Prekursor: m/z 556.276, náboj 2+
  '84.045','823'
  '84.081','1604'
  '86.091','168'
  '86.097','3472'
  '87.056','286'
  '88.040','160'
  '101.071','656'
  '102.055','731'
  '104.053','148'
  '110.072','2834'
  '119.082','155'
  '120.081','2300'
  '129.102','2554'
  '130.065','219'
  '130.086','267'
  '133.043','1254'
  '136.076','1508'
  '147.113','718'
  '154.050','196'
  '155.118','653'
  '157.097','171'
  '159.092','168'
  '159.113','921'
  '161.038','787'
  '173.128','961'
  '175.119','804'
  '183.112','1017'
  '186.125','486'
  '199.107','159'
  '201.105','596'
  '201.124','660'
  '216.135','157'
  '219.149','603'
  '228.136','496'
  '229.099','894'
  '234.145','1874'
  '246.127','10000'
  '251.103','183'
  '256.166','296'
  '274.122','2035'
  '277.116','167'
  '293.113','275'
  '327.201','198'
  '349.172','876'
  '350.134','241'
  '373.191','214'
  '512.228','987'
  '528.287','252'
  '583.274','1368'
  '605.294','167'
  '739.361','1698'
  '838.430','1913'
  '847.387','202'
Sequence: C(cam)IVGVAYDSK - very strong, 99%
Modifications: carbamidomethylation on C1
Elemental formula: C48H78N12O16S
Calculated mass: 1110.5379 Da
Explained intensity: 63%
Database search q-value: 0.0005
Source protein: Uncharacterized protein (DPMN_111480, A0A9D4KEL7)
Location: 337-346
Taxon: Dreissena polymorpha
Precursor neutral mass: 1110.537 Da
Fragment annotation:
  84.081 K-NH3 immonium
  86.097 L/I immonium
  88.040 D immonium
  129.102 y1-H2O
  130.086 y1-NH3
  133.043 a1
  136.076 Y immonium
  147.113 y1
  157.097 internal VG
  216.135 y2-H2O
  228.136 internal GVA
  234.145 y2
  246.127 a2
  256.166 internal VGV
  274.122 b2
  327.201 internal VGVA
  349.172 y3
  350.134 internal AYD
  373.191 b3
  583.274 y5
  739.361 y7
  838.430 y8

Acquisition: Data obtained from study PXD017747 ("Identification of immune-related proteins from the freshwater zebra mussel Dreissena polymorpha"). Sample organism: Dreissena polymorpha. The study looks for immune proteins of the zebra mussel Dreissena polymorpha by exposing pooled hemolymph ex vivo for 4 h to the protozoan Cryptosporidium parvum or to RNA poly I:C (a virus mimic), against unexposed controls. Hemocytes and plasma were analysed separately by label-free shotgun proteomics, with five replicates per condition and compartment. Proteolysis: trypsin. Run on Q Exactive HF.